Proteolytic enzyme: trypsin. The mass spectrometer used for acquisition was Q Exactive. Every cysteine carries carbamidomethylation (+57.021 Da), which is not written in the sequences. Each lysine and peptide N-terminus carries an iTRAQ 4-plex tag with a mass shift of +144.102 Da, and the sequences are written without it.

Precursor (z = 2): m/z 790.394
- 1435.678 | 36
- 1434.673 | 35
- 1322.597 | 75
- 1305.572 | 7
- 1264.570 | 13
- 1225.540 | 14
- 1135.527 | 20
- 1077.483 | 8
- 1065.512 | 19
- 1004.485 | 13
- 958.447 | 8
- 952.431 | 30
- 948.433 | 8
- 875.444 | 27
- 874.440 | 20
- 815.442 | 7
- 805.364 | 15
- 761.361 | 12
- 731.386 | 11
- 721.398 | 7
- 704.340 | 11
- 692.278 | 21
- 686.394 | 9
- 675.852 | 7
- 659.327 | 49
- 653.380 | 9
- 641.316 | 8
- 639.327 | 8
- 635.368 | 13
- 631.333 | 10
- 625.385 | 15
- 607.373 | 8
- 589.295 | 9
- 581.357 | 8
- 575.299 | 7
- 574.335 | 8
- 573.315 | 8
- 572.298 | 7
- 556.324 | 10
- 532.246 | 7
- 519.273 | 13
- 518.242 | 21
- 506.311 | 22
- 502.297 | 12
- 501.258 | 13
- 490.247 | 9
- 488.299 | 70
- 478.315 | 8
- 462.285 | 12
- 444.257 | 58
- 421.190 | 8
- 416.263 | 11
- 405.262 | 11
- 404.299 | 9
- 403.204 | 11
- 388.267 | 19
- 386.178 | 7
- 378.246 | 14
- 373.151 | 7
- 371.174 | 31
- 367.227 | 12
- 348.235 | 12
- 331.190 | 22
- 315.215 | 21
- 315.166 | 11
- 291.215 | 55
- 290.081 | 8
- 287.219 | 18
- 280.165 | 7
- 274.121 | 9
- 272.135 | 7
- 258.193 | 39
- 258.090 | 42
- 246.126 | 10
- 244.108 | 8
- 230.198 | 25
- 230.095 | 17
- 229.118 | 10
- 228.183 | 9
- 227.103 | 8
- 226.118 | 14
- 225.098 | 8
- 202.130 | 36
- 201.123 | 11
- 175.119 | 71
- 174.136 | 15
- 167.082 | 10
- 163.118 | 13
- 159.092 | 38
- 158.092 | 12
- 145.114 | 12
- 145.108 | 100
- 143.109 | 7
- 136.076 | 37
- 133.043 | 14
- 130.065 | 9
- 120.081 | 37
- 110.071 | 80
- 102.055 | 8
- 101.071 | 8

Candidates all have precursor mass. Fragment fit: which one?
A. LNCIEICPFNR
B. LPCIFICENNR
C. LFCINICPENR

Candidate B, LPCIFICENNR. The matched b and y ions number 3 for A, 10 for B and 4 for C.

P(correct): 99%
Peak assignments: {"immonium E": 102.055, "immonium F": 120.081, "immonium C(cam)": 133.043, "intact tag": 145.108, "y1-NH3": 158.092, "y1": 175.119, "a1": 230.198, "b1": 258.193, "y2-NH3": 272.135, "int PCI": 371.174, "y3-NH3": 386.178, "y3": 403.204, "int CIF": 421.190, "int PCIF": 518.242, "y4": 532.246, "y5": 692.278, "y6": 805.364, "y7": 952.431, "y8": 1065.512, "y9": 1225.540, "y10-NH3": 1305.572, "y10": 1322.597}